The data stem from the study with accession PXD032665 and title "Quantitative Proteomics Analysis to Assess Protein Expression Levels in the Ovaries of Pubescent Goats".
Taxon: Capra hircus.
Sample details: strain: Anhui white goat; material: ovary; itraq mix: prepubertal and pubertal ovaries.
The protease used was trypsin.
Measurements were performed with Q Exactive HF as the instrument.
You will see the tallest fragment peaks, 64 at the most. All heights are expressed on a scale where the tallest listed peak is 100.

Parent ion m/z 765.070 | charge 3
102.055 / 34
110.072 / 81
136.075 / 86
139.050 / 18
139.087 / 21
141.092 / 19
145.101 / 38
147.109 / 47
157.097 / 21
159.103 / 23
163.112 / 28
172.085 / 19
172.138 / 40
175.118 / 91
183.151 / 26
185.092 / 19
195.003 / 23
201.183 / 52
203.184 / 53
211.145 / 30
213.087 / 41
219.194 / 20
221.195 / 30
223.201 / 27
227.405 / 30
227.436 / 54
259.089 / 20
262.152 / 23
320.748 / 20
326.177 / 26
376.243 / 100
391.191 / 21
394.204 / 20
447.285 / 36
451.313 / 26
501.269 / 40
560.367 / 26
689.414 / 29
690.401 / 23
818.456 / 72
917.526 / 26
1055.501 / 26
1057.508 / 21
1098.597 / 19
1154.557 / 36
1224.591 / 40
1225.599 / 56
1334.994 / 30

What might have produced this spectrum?
[iTRAQ8plex]-AALEEVYPDLTPEETRR
Match confidence: 0.99

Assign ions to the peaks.
102.055 imm E, 136.075 imm Y, 175.118 y1, 376.243 b1, 394.204 y6^2+, 447.285 b2, 501.269 y8^2+, 560.367 b3, 689.414 b4, 818.456 b5, 917.526 b6

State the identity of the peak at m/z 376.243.
mz=376.243; ion=b1; description=the first residue (A), charge 1+

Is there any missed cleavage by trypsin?
Count: 1. Location: after R16.

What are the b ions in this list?
b1, b2, b3, b4, b5 and b6.

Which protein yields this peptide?
5'-3' exoribonuclease (A0A8C2R3N7), residues 685 to 701 (shared; other genes: 3).